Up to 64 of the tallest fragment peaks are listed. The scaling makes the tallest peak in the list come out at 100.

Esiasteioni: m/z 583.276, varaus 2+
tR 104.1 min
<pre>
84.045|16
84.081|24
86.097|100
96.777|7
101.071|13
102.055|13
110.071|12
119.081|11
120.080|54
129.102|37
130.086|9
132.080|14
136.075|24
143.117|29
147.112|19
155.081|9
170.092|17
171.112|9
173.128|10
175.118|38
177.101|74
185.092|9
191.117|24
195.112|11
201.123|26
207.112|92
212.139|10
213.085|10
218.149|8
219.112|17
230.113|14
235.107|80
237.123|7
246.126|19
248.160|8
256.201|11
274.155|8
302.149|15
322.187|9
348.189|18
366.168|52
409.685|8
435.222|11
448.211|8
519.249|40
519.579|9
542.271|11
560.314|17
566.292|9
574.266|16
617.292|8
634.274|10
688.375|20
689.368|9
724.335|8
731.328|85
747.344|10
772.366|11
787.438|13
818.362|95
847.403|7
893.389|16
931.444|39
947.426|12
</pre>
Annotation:
y1 175.12
y4 448.21
y5 519.25
y6 634.27
y7 731.33
y7++ 366.17
y8 818.36
y8++ 409.69
y9 931.44
b2 235.11
b3 348.19
b4 435.22
a2 207.11
precursor-H2O++ 574.27
internal IS-CO 173.13
internal SP 185.09
internal IS 201.12
internal PD 213.09
internal AGT 230.11
imm. L/I 86.10
imm. F 120.08
Potential peptides:
- SFISPDAGTDR: near certain, 99%
Elemental formula: C49H76N14O19

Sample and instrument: Sample details: organism: Synechococcus; treatment: cyanophage infection. The enzyme used for digestion was trypsin. MS2 spectra: HCD, acquired on Q Exactive.